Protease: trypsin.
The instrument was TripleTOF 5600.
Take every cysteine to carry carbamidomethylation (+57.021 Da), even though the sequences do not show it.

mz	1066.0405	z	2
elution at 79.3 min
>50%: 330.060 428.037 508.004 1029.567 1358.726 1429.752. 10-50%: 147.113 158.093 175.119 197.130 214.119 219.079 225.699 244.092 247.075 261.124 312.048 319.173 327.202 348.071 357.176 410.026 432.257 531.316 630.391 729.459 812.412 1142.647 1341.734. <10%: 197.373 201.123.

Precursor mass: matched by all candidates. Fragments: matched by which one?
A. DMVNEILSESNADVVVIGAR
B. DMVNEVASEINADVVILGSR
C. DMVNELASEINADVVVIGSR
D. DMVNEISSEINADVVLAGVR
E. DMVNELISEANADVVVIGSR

The answer is C, DMVNELASEINADVVVIGSR. Matched ions (b and y): 3 for A, 4 for B, 11 for C, 3 for D and 9 for E.

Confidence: near certain, 99%
Peaks accounted for: 158.093 is y1-NH3, 175.119 is y1, 214.119 is int. VN, 219.079 is a2, 244.092 is int. NE, 247.075 is b2, 319.173 is y3, 357.176 is int. NEL, 432.257 is y4, 531.316 is y5, 630.391 is y6, 729.459 is y7, 1029.567 is y10, 1142.647 is y11, 1358.726 is y13, 1429.752 is y14